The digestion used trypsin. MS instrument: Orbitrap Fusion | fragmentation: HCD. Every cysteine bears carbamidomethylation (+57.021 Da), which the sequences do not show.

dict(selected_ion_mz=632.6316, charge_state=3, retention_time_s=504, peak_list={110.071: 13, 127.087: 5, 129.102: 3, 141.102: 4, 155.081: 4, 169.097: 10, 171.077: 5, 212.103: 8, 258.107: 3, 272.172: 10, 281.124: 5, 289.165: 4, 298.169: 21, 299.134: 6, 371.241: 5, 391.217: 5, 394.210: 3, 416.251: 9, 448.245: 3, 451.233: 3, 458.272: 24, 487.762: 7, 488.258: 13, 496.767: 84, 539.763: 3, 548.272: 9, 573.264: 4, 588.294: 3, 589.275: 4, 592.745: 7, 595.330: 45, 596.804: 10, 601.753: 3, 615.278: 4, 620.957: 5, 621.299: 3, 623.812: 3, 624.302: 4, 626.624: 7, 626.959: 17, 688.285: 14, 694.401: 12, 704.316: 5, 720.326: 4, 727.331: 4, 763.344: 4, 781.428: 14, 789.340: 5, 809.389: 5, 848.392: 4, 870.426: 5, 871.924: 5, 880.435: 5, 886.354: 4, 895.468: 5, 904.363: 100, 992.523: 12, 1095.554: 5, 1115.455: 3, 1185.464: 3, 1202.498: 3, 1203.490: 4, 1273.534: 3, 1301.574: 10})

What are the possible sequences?
SRAEEDTDPNSVHSVPR (confidence 99%)

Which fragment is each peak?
[(904.363, "b8"), (496.767, "y9^2"), (595.330, "y5"), (458.272, "y4"), (298.169, "y5^2"), (626.959, "prec-NH3^3"), (688.285, "b6"), (781.428, "y7"), (110.071, "Imm-H"), (488.258, "y9-NH3^2"), (694.401, "y6"), (992.523, "y9"), (1301.574, "b12"), (272.172, "y2"), (212.103, "PN internal"), (487.762, "y9-H2O^2"), (592.745, "b11-H2O^2"), (626.624, "prec-H2O^3"), (299.134, "PNS internal"), (391.217, "y7^2"), (371.241, "y3"), (789.340, "b7"), (281.124, "PNS-H2O internal"), (895.468, "y8"), (289.165, "y5-H2O^2"), (763.344, "b14^2"), (573.264, "b5"), (886.354, "b8-H2O"), (601.753, "b11^2"), (1202.498, "b11"), (1115.455, "b10"), (448.245, "y8^2"), (1185.464, "b11-NH3")]

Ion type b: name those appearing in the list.
b5, b6, b7, b8, b10, b11, b12 and b14.